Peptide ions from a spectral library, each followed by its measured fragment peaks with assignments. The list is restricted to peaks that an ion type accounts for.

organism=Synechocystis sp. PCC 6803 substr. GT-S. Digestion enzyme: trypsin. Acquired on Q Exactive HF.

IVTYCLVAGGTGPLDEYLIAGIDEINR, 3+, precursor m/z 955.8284
213.159 4% = b2 | 245.077 3% = internal DE | 289.161 9% = y2
314.207 3% = b3 | 326.172 3% = internal PLD | 402.246 6% = y3
481.212 5% = internal TYCL | 531.289 15% = y4 | 552.289 3% = a5
562.268 8% = b5-H2O | 580.279 13% = b5 | 646.315 26% = y5
675.358 8% = b6-H2O | 693.364 14% = b6 | 759.400 14% = y6
774.423 7% = b7-H2O | 792.432 15% = b7 | 816.420 100% = y7
845.460 5% = b8-H2O | 863.473 9% = b8 | 870.439 3% = y8-NH3
887.458 79% = y8 | 920.489 4% = b9 | 1000.542 40% = y9
1078.556 3% = b11 | 1079.557 3% = b11 iso1 | 1113.627 16% = y10
1117.568 4% = b12-H2O | 1276.693 7% = y11 | 1405.739 3% = y12
1520.759 5% = y13 | 1589.797 5% = b16
P(correct): 99%

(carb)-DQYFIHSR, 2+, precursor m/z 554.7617
120.080 9% = immonium F | 136.076 8% = immonium Y | 159.039 12% = b1
175.119 23% = y1 | 262.150 23% = y2 | 287.098 52% = b2
399.208 53% = y3 | 411.717 22% = y6++ | 422.168 6% = a3
450.162 32% = b3 | 466.740 10% = y7-H2O++ | 467.235 36% = y7-NH3++
512.295 42% = y4 | 659.361 100% = y5 | 822.423 57% = y6
P(correct): 85%

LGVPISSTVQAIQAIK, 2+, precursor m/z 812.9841
147.113 10% = y1 | 171.113 7% = b2 | 183.149 44% = internal PI-CO
211.144 31% = internal PI | 260.197 4% = y2 | 270.181 8% = b3
280.166 3% = internal PIS-H2O | 298.176 13% = internal PIS | 331.234 7% = y3
339.238 3% = a4 | 367.236 5% = b4 | 452.325 4% = a5
459.293 12% = y4 | 480.318 5% = b5 | 486.258 4% = internal PISST
572.377 6% = y5 | 585.325 4% = internal PISSTV | 643.414 12% = y6
669.394 7% = y13-H2O++ | 669.891 9% = y13-NH3++ | 678.397 100% = y13++
727.933 6% = y14++ | 754.445 3% = y7-NH3 | 771.472 20% = y7
870.540 15% = y8 | 971.587 12% = y9 | 1058.619 21% = y10
1145.652 68% = y11 | 1258.734 11% = y12 | 1355.788 30% = y13
P(correct): 99%